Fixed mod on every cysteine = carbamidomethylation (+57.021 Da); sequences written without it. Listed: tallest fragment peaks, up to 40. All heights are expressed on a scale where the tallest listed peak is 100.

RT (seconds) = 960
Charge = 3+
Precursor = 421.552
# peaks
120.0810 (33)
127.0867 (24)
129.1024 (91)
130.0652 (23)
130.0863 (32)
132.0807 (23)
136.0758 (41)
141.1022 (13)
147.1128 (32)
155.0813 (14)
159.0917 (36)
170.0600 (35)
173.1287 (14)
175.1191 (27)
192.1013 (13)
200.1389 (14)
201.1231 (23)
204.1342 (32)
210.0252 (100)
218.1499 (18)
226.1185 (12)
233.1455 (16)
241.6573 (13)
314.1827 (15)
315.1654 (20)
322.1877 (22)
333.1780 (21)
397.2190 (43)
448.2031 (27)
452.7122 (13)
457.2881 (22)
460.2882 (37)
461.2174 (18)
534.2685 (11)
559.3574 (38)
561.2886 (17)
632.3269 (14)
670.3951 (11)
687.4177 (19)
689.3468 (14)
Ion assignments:
y(1)-18 129.1024
y(1)-17 130.0863
y(1) 147.1128
y(2) 204.1342
b(3) 314.1827
y(3)-18 315.1654
y(3) 333.1780
b(4)-64 397.2190
y(4) 448.2031
b(4) 461.2174
y(5) 561.2886
y(6) 632.3269
y(7) 689.3468
Sequence: KGQM[+15.9949]IGAIDEGK - secure, 99%
PTMs: oxidation on M4
Monoisotopic mass: 1261.6336 Da
Share of listed intensity explained: 36%
Cleavages seen: 9 of 11
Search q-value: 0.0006
Observed mass: 1261.634 Da

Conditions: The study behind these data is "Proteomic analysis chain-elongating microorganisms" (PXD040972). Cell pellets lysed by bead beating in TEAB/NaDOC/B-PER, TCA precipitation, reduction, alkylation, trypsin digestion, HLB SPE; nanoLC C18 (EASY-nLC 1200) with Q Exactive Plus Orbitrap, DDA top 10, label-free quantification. Enzymatic digestion was performed using trypsin. The data were collected using HCD fragmentation.